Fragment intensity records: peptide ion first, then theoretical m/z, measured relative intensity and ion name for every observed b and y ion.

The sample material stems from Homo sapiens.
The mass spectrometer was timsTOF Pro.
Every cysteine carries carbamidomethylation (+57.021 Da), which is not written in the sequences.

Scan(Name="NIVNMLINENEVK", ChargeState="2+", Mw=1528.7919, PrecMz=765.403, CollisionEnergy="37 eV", peakList={327.2027: (100, "b3"), 441.2456: (70, "b4"), 489.2667: (82, "y4"), 572.2861: (51, "b5"), 618.3093: (34, "y5"), 732.3522: (42, "y6"), 845.4363: (29, "y7"), 958.5204: (61, "y8"), 1089.5609: (9, "y9"), 1203.6038: (74, "y10"), 1302.6722: (70, "y11")})

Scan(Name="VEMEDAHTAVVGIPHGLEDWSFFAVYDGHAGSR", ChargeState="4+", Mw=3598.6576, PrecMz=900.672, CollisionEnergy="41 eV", peakList={264.1379: (50, "y5++"), 390.2096: (28, "y4"), 431.6938: (50, "y8++"), 481.2279: (25, "y9++"), 516.7465: (67, "y10++"), 527.2685: (37, "y5"), 584.2899: (16, "y6"), 590.2807: (49, "y11++"), 604.2283: (24, "b5"), 699.3169: (100, "y7"), 800.3706: (41, "y14++"), 812.3243: (4, "b7"), 822.3959: (27, "b16++"), 862.3802: (70, "y8"), 913.3720: (26, "b8"), 922.4053: (43, "y16++"), 961.4486: (68, "y9"), 984.4091: (26, "b9"), 1032.4857: (49, "y10"), 1075.9875: (21, "y19++"), 1083.4775: (42, "b10"), 1094.0125: (46, "b20++"), 1124.5139: (31, "y20++"), 1137.5284: (36, "b21++"), 1179.5542: (4, "y11"), 1182.5459: (31, "b11"), 1211.0626: (41, "b22++"), 1239.5674: (16, "b12"), 1320.1154: (35, "b24++"), 1352.6515: (29, "b13"), 1394.6775: (15, "y26++")})

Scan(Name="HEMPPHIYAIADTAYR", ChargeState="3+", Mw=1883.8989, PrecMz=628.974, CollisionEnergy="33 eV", peakList={365.1605: (42, "b6++"), 398.1493: (21, "b3"), 409.2194: (27, "y3"), 421.7025: (28, "b7++"), 495.2020: (21, "b4"), 503.2342: (30, "b8++"), 510.2671: (30, "y4"), 538.7527: (27, "b9++"), 592.2548: (47, "b5"), 595.2948: (20, "b10++"), 625.2940: (36, "y5"), 647.3329: (20, "y11++"), 695.8593: (35, "y12++"), 696.3311: (52, "y6"), 729.3137: (51, "b6"), 744.3857: (39, "y13++"), 809.4152: (16, "y7"), 842.3978: (28, "b7"), 874.4272: (20, "y15++"), 880.4523: (28, "y8"), 1005.4611: (16, "b8"), 1043.5156: (100, "y9"), 1076.4982: (26, "b9"), 1156.5997: (30, "y10"), 1293.6586: (21, "y11"), 1390.7114: (21, "y12")})

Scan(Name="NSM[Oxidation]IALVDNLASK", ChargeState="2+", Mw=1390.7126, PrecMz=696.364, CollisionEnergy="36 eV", peakList={305.1819: (100, "y3"), 349.1176: (69, "b3"), 418.2660: (12, "y4"), 462.2017: (52, "b4"), 532.3090: (51, "y5"), 647.3359: (77, "y6"), 746.4043: (44, "y7"), 859.4883: (52, "y8"), 930.5255: (37, "y9"), 974.4612: (40, "b9"), 1043.6095: (33, "y10")})

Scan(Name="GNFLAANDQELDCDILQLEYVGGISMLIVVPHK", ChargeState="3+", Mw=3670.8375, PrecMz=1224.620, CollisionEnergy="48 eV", peakList={381.2245: (100, "y3"), 432.2242: (75, "b4"), 692.4454: (8, "y6"), 931.4268: (87, "b9"), 1250.1530: (48, "y22++"), 1250.7289: (44, "y12"), 1349.7974: (62, "y13"), 1492.7590: (91, "y26++")})

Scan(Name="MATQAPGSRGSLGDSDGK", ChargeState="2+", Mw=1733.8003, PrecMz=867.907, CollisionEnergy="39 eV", peakList={503.2282: (72, "b5"), 521.2202: (96, "y5"), 578.2416: (89, "y6"), 691.3257: (49, "y7"), 778.3577: (55, "y8"), 957.4571: (100, "b10"), 1044.4891: (82, "b11"), 1078.5123: (100, "y11"), 1214.5946: (55, "b13")})

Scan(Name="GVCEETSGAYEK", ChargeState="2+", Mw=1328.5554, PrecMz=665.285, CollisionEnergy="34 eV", peakList={276.1554: (65, "y2"), 567.2773: (39, "y5"), 575.2130: (76, "b5"), 654.3093: (100, "y6"), 676.2607: (38, "b6"), 755.3570: (41, "y7"), 884.3996: (54, "y8"), 1013.4422: (45, "y9"), 1173.4729: (89, "y10"), 1183.4572: (34, "b11")})

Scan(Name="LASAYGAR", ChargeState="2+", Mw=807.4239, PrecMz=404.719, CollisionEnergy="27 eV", peakList={303.1775: (34, "y3"), 466.2408: (32, "y4"), 537.2780: (39, "y5"), 624.3100: (100, "y6"), 695.3471: (48, "y7")})

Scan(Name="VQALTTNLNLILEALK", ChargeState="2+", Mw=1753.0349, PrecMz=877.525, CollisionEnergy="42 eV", peakList={228.1343: (58, "b2"), 299.1714: (73, "b3"), 331.2340: (28, "y3"), 412.2554: (46, "b4"), 460.2766: (63, "y4"), 513.3031: (55, "b5"), 573.3607: (65, "y5"), 614.3508: (53, "b6"), 686.4447: (43, "y6"), 728.3937: (29, "b7"), 799.5287: (100, "y7"), 913.5717: (44, "y8"), 1026.6558: (43, "y9"), 1068.6047: (60, "b10"), 1140.6987: (46, "y10"), 1241.7463: (48, "y11"), 1342.7941: (55, "y12"), 1455.8781: (60, "y13"), 1526.9152: (46, "y14")})